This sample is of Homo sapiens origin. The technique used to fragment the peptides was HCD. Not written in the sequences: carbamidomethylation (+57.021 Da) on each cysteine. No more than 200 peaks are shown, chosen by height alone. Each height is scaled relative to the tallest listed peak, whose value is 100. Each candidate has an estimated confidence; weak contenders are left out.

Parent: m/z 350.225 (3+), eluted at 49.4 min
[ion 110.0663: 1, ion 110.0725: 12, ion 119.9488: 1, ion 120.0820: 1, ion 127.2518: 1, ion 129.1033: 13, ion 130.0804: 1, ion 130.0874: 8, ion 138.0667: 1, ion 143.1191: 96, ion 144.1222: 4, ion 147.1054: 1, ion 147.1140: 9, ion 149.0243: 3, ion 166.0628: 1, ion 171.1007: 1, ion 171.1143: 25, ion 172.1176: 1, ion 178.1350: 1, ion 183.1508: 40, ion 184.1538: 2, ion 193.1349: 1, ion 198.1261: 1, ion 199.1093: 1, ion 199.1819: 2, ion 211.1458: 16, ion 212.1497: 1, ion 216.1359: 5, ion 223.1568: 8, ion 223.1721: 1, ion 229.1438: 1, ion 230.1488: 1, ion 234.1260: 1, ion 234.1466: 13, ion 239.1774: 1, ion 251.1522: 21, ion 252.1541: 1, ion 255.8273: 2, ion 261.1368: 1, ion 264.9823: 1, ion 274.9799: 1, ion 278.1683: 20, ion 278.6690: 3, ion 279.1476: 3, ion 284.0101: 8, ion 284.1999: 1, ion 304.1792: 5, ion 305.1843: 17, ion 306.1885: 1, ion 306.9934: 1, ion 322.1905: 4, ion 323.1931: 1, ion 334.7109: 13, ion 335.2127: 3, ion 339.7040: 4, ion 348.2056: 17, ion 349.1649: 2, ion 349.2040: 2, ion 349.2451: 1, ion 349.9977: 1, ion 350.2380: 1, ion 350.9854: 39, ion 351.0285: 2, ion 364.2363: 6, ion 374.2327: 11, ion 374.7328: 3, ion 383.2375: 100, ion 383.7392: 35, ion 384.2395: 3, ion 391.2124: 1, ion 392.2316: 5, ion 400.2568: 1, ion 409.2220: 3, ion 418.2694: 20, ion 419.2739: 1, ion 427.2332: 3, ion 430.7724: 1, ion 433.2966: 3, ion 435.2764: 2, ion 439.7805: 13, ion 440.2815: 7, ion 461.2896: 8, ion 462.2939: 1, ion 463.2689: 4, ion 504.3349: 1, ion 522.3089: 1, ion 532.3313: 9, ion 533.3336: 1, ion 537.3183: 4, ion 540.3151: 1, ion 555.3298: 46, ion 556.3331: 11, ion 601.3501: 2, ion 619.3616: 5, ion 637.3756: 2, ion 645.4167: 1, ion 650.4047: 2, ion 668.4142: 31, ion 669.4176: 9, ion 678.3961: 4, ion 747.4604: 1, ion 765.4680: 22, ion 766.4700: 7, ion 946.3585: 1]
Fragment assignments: 147.1140 is y1; 234.1466 is y2; 305.1843 is y3; 418.2694 is y4; 555.3298 is y5; 278.1683 is y5^2; 668.4142 is y6; 334.7109 is y6^2; 765.4680 is y7; 383.2375 is y7^2; 255.8273 is y7^3; 439.7805 is y8^2; 171.1143 is b2; 284.1999 is b3; 129.1033 is y1-18; 130.0874 is y1-17; 216.1359 is y2-18; 400.2568 is y4-18; 537.3183 is y5-18; 650.4047 is y6-18; 747.4604 is y7-18; 374.2327 is y7-18^2; 430.7724 is y8-18^2; 143.1191 is a2; 183.1508 is internal-LP-28; 211.1458 is internal-LP; 223.1568 is internal-LH-28; 251.1522 is internal-LH; 322.1905 is internal-HIA; 348.2056 is internal-PLH; 364.2363 is internal-LHI; 409.2220 is internal-HIAS; 435.2764 is internal-LHIA; 461.2896 is internal-LPLH; 532.3313 is internal-PLHIA; 619.3616 is internal-PLHIAS; 110.0725 is imm. H; 144.1222 is a2 13C; 172.1176 is b2 13C; 184.1538 is internal-LP-28 13C; 212.1497 is internal-LP 13C; 252.1541 is internal-LH 13C; 278.6690 is y5^2 13C; 306.1885 is y3 13C; 323.1931 is internal-HIA 13C; 335.2127 is y6^2 13C; 374.7328 is y7-18^2 13C; 383.7392 is y7^2 13C; 384.2395 is y7^2 13C2; 419.2739 is y4 13C; 440.2815 is y8^2 13C; 462.2939 is internal-LPLH 13C; 533.3336 is internal-PLHIA 13C; 556.3331 is y5 13C; 669.4176 is y6 13C; 766.4700 is y7 13C
Assignment: GLLPLHIASK
How sure: very high
PTMs: none
Elemental formula: C49H85N13O12
Theoretical neutral mass: 1047.6441 Da
Bond coverage: 8 of 9
Protein match: Ankyrin repeat and SOCS box protein 2 (ASB2, Q96Q27)
Protein positions: 337-346